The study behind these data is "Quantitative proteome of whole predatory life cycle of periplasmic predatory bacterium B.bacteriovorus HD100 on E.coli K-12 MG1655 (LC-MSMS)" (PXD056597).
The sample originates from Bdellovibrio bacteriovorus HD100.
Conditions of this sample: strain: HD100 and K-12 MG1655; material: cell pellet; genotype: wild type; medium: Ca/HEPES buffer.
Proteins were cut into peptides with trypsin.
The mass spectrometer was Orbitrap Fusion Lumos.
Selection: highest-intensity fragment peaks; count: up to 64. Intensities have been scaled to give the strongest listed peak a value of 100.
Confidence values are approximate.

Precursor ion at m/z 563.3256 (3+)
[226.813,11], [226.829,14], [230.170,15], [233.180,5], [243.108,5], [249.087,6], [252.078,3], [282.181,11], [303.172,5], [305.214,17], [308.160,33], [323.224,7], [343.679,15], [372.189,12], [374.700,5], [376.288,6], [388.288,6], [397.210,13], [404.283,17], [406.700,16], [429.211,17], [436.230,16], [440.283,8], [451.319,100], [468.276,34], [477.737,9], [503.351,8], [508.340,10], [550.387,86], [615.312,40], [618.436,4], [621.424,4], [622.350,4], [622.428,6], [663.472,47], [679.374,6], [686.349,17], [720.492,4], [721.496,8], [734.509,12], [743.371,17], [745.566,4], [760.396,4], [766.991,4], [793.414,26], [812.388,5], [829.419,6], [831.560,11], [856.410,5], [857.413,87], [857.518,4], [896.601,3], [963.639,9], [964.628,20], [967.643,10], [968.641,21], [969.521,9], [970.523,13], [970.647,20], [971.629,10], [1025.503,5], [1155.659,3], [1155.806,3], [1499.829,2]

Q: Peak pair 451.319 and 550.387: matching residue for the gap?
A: The gap is 99.068, which matches valine (V), residue mass 99.068.

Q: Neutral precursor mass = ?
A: 1686.955 Da, calculated as (m/z − 1.00728) × 3.

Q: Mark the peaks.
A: y_1 +K(+304.21) = 451.319 | y_2 +V = 550.387 | y_3 +L = 663.472 | y_4 +A = 734.509 | y_5 +P = 831.560 | b_1 +(+304.21)-Y = 468.276 | b_2 +M(+15.99) = 615.312 | b_3 +A = 686.349 | b_4 +G = 743.371 | b_5 +N = 857.413 | b_7 +PA = 1025.503 | b_3-CH4SO = 622.350 | b_4-CH4SO = 679.374 | b_5-CH4SO = 793.414 | a_1 = 440.283 | a_5 = 829.419 | AGN internal = 243.108 | PAL internal = 282.181 | intact tag = 305.214

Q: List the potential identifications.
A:
1. (+304.21)-YM(+15.99)AGNPALVK(+304.21): near certain